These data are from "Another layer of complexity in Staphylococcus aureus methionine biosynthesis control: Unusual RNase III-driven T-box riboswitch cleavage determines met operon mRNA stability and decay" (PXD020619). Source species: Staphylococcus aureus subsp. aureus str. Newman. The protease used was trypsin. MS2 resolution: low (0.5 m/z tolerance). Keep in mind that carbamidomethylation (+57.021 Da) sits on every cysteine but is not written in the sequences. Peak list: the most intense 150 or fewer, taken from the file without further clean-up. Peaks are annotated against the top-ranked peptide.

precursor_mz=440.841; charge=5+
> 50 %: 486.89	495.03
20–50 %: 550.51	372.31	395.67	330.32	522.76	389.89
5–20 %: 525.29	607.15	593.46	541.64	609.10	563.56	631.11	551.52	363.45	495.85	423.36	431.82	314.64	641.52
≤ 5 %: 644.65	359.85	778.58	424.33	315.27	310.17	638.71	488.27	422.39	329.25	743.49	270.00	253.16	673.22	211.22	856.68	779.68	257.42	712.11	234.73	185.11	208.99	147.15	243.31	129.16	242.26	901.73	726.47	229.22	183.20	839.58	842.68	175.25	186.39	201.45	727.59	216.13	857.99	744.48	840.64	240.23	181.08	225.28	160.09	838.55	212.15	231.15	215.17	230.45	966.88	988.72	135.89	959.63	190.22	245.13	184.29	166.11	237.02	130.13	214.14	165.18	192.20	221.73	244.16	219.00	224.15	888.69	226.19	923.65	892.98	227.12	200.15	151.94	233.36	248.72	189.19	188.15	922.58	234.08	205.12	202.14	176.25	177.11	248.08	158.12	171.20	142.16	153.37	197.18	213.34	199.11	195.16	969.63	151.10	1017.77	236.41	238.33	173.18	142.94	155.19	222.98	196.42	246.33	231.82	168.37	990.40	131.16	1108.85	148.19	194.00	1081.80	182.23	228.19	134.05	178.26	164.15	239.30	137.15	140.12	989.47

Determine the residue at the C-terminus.
Lysine, written K.

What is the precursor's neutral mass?
2199.169 Da; that is (m/z − 1.00728) times 5.

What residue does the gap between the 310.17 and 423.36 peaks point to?
A difference of 113.19 is observed; it matches leucine or isoleucine (L/I), residue mass 113.08.

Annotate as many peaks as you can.
310.17 y2, 372.31 b6(2+), 389.89 y6(2+), 423.36 y3, 486.89 y12(3+), 495.03 y8(2+), 525.29 y13(3+), 541.64 b9-H2O(2+), 550.51 b9(2+), 563.56 y14(3+), 593.46 b15(3+), 607.15 b10(2+), 609.10 y10(2+), 631.11 b16(3+), 641.52 y5, 644.65 y16(3+), 743.49 b6, 744.48 b6 iso1, 778.58 y6, 779.68 y6 iso1

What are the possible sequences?
LRENDDLKDIPIHFAIYK
How sure: near certain, 99%
Other candidates: none found

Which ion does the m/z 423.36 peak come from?
m/z 423.36 = y3; the last 3 residues (IYK), charge 1+.

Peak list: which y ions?
y2, y3, y5, y6, y8, y10, y12, y13, y14 and y16.

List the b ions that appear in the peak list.
b6, b9, b10, b15 and b16.

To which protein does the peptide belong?
CamS sex pheromone cAM373 (camS, A0A0H3KHJ9), residues 232 to 249.